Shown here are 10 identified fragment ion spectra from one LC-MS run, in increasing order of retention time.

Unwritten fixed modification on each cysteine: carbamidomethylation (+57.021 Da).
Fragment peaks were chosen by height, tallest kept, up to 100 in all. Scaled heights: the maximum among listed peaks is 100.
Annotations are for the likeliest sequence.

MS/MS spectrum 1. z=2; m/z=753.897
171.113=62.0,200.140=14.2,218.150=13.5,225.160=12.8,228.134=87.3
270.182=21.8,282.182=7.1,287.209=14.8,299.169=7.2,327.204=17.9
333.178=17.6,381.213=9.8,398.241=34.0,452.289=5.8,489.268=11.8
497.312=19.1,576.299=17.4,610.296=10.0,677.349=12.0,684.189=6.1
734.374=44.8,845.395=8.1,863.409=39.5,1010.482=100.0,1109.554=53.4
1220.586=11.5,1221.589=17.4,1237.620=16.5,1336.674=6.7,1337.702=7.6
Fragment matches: 218.150: y2; 333.178: y3; 489.268: y5; 576.299: y6; 677.349: y7; 734.374: y8; 863.409: y9; 1010.482: y10; 1109.554: y11; 1237.620: y12; 1336.674: y13; 171.113: b2; 270.182: b3; 398.241: b4; 497.312: b5; 200.140: y2-H2O; 845.395: y9-H2O; 1220.586: y12-NH3; 610.296: y12-H2O^2+; 381.213: b4-NH3; 228.134: VQ internal; 327.204: VVQ internal
Candidate: AVVQVFEGTSGVDAK
How sure: 99%
Calculated monoisotopic mass: 1505.7726 Da
Residues whose order the peaks leave open: A1-V2, G11-V12, A14-K15

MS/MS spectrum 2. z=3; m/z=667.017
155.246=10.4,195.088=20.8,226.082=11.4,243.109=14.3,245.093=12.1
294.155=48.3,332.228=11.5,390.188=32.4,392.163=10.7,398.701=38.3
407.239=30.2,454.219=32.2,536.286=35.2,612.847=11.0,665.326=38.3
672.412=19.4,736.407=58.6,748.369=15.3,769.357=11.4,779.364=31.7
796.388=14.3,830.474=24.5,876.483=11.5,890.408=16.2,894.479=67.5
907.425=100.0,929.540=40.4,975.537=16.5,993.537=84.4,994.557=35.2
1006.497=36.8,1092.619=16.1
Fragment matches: 736.407: y6; 894.479: y8; 993.537: y9; 1092.619: y10; 195.088: b2; 294.155: b3; 407.239: b4; 536.286: b5; 665.326: b6; 779.364: b7; 390.188: b7^2+; 907.425: b8; 454.219: b8^2+; 1006.497: b9; 672.412: y6-CH4SO; 830.474: y8-CH4SO; 929.540: y9-CH4SO; 975.537: y9-H2O; 890.408: b8-NH3; 243.109: NQ internal; 392.163: PM(+15.99)F internal
Candidate: GHVIEENQVVGTPM(+15.99)FVVK
How sure: 99%
Calculated monoisotopic mass: 1998.0244 Da
Residues whose order the peaks leave open: G1-H2, G11-T12, P13-K18

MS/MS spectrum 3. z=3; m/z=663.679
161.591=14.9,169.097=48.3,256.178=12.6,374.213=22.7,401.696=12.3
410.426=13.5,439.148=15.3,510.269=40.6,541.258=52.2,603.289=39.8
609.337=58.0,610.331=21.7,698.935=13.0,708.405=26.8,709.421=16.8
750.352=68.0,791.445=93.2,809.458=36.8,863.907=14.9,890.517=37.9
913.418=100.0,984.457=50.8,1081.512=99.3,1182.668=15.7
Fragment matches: 374.213: y3; 603.289: y5; 750.352: y6; 913.418: y7; 984.457: y8; 1081.512: y9; 541.258: y9^2+; 510.269: b5; 609.337: b6; 708.405: b7; 809.458: b8; 791.445: b8-H2O; 890.517: b9-H2O; 169.097: PA internal
Candidate: TVTHAVVTVPAYFNDAQR
How sure: 99%
Calculated monoisotopic mass: 1988.0116 Da
Residues whose order the peaks leave open: T1-A5, N14-D15, A16-R18

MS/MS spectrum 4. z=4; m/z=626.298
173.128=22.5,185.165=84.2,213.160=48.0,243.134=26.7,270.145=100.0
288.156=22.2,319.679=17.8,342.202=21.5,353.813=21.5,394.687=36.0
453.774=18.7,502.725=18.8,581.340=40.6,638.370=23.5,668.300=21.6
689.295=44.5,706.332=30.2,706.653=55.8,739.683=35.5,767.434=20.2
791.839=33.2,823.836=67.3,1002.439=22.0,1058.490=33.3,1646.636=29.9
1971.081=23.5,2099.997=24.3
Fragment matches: 689.295: y5; 394.687: y6^2+; 502.725: y8^2+; 823.836: y13^2+; 668.300: y16^3+; 1058.490: y17^2+; 288.156: b3; 791.839: y13-CH4SO^2+; 270.145: b3-H2O; 342.202: VLE internal
Candidate: SSIVLEVKPWDDETDVHEM(+15.99)EK
How sure: 90%
Calculated monoisotopic mass: 2501.1632 Da
Residues whose order the peaks leave open: S1-I3, E6-K8, P9-E13, T14-D15, H17-K21

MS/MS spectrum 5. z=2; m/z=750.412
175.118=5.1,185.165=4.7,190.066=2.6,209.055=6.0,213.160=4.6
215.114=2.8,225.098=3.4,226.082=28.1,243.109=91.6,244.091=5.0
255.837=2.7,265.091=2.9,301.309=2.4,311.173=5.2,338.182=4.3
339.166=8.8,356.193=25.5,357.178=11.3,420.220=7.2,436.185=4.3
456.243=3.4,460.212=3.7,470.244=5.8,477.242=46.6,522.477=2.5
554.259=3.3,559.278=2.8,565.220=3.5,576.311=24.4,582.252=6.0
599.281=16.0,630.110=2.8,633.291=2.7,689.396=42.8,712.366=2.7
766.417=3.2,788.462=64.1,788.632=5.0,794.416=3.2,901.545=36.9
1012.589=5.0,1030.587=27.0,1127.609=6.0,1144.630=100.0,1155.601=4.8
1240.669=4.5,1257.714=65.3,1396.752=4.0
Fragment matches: 175.118: y1; 420.220: y4; 477.242: y5; 576.311: y6; 689.396: y7; 788.462: y8; 901.545: y9; 1030.587: y10; 1144.630: y11; 1257.714: y12; 243.109: b2; 356.193: b3; 599.281: b5; 712.366: b6; 460.212: y5-NH3; 559.278: y6-NH3; 1012.589: y10-H2O; 1127.609: y11-NH3; 225.098: b2-H2O; 226.082: b2-NH3; 338.182: b3-H2O; 339.166: b3-NH3; 582.252: b5-NH3; 215.114: a2; 185.165: IV-CO internal; 213.160: IV internal; 244.091: NE internal; 357.178: INE internal; 456.243: NEIV internal
Candidate: NQINEIVLVGGSTR
How sure: 99%
Calculated monoisotopic mass: 1498.8104 Da
Residues whose order the peaks leave open: N1-Q2, G11-T13

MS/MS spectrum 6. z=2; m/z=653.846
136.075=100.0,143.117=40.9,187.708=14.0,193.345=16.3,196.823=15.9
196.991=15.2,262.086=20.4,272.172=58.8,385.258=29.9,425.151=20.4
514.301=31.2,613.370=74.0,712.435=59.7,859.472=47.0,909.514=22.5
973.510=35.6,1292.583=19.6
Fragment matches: 272.172: y2; 385.258: y3; 514.301: y4; 613.370: y5; 712.435: y6; 859.472: y7; 973.510: y8; 909.514: y8-CH4SO; 143.117: a2; 262.086: NM(+15.99) internal; 425.151: YNM(+15.99) internal; 136.075: imm(Y)
Candidate: GIYNM(+15.99)VVEIPR
How sure: 99%
Calculated monoisotopic mass: 1305.6751 Da
Residues whose order the peaks leave open: G1-Y3, P10-R11

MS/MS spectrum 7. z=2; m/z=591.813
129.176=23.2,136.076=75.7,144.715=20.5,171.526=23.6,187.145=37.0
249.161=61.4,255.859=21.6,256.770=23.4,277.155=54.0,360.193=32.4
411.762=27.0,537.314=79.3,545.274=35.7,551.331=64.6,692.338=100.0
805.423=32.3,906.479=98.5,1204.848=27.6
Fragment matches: 545.274: y5; 692.338: y6; 805.423: y7; 906.479: y8; 277.155: b2; 360.193: b3-H2O; 249.161: a2; 136.076: imm(Y)
Candidate: YLTIFSPEGR
How sure: 90%
Calculated monoisotopic mass: 1181.6081 Da
Residues whose order the peaks leave open: Y1-L2, S6-R10

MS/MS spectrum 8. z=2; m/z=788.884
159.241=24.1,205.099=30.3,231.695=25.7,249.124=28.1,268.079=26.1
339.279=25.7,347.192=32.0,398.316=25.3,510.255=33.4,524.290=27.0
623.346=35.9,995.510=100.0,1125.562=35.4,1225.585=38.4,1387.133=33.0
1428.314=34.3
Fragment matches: 347.192: y3; 510.255: y4; 623.346: y5; 995.510: y9; 1225.585: y11; 205.099: b2; 249.124: FT internal
Candidate: FGFTEGSVELYAEK
How sure: 90%
Calculated monoisotopic mass: 1575.7457 Da
Residues whose order the peaks leave open: F1-G2, T4-E5, G6-E9, A12-K14

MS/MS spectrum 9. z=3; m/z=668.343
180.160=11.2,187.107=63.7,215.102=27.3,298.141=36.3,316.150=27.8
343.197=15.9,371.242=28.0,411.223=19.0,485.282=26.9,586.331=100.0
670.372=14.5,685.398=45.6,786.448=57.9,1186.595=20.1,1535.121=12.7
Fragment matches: 371.242: y3; 485.282: y4; 586.331: y5; 685.398: y6; 343.197: y6^2+; 786.448: y7; 1186.595: y11; 215.102: b2; 316.150: b3; 670.372: b6; 298.141: b3-H2O; 411.223: b4-H2O; 187.107: a2
Candidate: DVTIQIM(+15.99)GDDLTVTNPVR
How sure: 99%
Calculated monoisotopic mass: 2002.0041 Da
Residues whose order the peaks leave open: D1-V2, I4-I6, G8-L11, P16-R18

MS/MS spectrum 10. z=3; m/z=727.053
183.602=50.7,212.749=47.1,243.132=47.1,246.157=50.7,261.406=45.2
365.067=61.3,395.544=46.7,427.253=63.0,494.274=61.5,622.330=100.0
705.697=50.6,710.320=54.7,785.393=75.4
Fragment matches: 246.157: y2; 494.274: y4; 622.330: y5; 785.393: y6; 427.253: b4; 243.132: LE internal
Candidate: ALLELQLQQEDLYQTFAR
How sure: 90%
Calculated monoisotopic mass: 2178.1321 Da
Residues whose order the peaks leave open: A1-E4, L5-L12, T15-F16, A17-R18

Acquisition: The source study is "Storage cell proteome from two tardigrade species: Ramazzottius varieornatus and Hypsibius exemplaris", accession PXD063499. Organisms in this study: Ramazzottius varieornatus and Hypsibius exemplaris. The digesting enzyme was trypsin. Peptides were fragmented with HCD and the spectra were recorded on Orbitrap Exploris 480.